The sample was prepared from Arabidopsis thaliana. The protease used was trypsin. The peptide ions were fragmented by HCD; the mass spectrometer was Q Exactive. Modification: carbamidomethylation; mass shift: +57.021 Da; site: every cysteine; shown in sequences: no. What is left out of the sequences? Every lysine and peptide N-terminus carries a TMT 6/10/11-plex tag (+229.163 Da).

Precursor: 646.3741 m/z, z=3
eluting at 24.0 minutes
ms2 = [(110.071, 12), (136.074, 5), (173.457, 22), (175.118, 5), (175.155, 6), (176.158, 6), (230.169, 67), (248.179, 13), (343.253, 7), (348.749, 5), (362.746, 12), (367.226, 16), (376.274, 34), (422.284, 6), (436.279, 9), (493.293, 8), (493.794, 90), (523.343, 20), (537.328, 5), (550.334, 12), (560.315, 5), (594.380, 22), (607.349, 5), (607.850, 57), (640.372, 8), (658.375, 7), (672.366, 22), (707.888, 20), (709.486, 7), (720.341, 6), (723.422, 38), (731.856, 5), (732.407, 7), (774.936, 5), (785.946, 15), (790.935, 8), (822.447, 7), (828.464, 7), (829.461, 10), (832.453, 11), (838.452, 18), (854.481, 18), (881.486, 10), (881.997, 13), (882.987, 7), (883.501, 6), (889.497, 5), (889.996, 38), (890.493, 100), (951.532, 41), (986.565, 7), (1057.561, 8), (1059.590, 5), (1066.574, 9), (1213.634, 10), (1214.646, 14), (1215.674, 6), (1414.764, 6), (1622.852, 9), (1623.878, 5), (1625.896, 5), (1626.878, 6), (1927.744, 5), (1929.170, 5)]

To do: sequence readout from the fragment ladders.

The 3+ precursor at m/z 646.3741 corresponds to a neutral mass of 1936.100 Da.

y ladder, read from the C-terminal end, beginning with water plus a proton (19.018):
y1 376.274: +357.256 = K(+229.16)
y2 523.343: +147.069 = F
y3 594.380: +71.037 = A
y4 723.422: +129.042 = E
y5 838.452: +115.030 = D
y6 951.532: +113.080 = L/I
y8 1213.634: +262.102 = possibly D + F
The whole peptide (MH+) lies 723.47 above the last y ion, matching possibly H + K(+229.16), after taking off the terminal +229.16

b ladder as read from the N-terminus, with a proton (1.007) as the base:
b1 367.226: +366.219 = H with the terminal +229.16
b? 1414.764: +1047.538 = a stretch that the mass alone does not identify
(MH+ - H2O) less the final b ion: 504.33 = possibly F + K(+229.16)

From b 367.226, y 1213.634 and the neutral mass: 357.26 = K(+229.16)

From these steps alone: HK[262.102]LDEAFK. L stands for leucine or isoleucine, which have the same mass.

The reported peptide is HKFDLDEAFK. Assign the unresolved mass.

The gap of 262.102 is FD, calculated 262.095.
The peptide's calculated mass is 1936.103 Da.

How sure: 0.99
Ions assigned: 110.07 -> imm. H; 230.17 -> tag ion; 362.75 -> b2++; 367.23 -> b1; 376.27 -> y1; 436.28 -> b3++; 493.79 -> b4++; 523.34 -> y2; 550.33 -> b5++; 594.38 -> y3; 607.85 -> b6++; 640.37 -> parent-H2O+++; 672.37 -> b7++; 707.89 -> b8++; 723.42 -> y4; 785.95 -> y9++; 838.45 -> y5; 951.53 -> y6; 1213.63 -> y8; 1214.65 -> y8 iso1; 1414.76 -> b8